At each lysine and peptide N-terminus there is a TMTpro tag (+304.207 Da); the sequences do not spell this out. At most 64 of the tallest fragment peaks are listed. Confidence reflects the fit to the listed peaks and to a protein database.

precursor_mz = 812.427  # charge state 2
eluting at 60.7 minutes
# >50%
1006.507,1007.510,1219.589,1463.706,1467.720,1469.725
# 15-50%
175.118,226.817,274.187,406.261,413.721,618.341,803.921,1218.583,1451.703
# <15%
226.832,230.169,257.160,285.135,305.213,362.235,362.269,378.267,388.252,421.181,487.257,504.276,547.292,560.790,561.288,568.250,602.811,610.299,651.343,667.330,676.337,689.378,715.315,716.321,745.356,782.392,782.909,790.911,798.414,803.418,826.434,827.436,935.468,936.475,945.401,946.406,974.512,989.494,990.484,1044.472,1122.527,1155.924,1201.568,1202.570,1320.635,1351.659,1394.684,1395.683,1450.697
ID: TPDAHFFTEVR
Probability correct: 0.99
Mods: only the fixed ones
Elemental formula: C68[13C]7H111N17[15N]2O21
Monoisotopic mass: 1622.8377 Da
Explained intensity: 34%
Bonds covered: 8 of 10
Peaks accounted for: 175.118 [y1] | 274.187 [y2] | 504.276 [y4] | 651.343 [y5] | 798.414 [y6] | 935.468 [y7] | 1006.507 [y8] | 1218.583 [y10] | 406.261 [b1] | 618.341 [b3] | 689.378 [b4] | 826.434 [b5] | 413.721 [b5^2] | 487.257 [b6^2] | 560.790 [b7^2] | 257.160 [y2-NH3] | 1201.568 [y10-NH3] | 378.267 [a1] | 803.418 [prec-H2O^2] | 421.181 [internal PDAH] | 568.250 [internal PDAHF] | 715.315 [internal PDAHFF] | 305.213 [cleaved tag] | 827.436 [b5 iso1] | 1202.570 [y10-NH3 iso1]

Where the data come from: Proteins were digested with trypsin. Instrument used: Orbitrap Fusion Lumos.